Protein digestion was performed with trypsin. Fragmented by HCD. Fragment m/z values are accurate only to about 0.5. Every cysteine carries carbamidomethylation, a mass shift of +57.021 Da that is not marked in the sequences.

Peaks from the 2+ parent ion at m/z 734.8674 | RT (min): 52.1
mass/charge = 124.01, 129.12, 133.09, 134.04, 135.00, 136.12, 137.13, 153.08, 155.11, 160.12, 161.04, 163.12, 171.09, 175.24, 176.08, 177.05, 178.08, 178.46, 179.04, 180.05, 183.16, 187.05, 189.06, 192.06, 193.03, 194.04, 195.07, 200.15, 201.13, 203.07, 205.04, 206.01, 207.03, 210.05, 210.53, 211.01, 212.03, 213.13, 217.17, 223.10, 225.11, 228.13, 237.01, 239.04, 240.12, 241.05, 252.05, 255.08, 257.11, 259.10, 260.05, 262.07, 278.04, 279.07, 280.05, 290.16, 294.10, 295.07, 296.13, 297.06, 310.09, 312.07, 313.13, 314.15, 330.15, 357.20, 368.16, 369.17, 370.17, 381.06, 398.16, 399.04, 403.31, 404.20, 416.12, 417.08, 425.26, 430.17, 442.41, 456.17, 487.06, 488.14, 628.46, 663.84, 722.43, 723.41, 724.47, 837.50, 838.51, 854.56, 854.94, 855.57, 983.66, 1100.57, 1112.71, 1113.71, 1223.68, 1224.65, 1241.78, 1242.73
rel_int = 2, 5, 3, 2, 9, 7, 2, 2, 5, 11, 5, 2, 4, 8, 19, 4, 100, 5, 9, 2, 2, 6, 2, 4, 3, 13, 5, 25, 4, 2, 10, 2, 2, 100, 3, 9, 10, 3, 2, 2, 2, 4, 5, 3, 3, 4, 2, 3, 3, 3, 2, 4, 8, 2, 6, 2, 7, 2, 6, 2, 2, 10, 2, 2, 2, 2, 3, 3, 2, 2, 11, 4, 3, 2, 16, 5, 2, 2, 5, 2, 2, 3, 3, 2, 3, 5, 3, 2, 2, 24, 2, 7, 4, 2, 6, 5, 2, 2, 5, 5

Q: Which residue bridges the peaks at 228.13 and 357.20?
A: The gap amounts to 129.07; the matching residue is glutamate (E) at residue mass 129.04.

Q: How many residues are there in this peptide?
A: It has 14 residues.

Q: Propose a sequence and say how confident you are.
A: GGLEEEPESVGPLR
ID confidence: confident
Runners-up: none

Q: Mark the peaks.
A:
  175.24 y1
  442.41 y4
  628.46 y6
  854.56 y8
  983.66 y9
  1112.71 y10
  1241.78 y11
  228.13 b3
  357.20 b4
  1223.68 y11-18
  210.05 b3-18
  200.15 a3
  1113.71 y10+i
  1242.73 y11+i

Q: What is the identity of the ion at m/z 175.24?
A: m/z 175.24 is y1: the last residue (R), charge 1+.

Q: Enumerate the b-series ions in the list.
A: b3 and b4.

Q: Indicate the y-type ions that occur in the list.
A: y1, y4, y6, y8, y9, y10 and y11.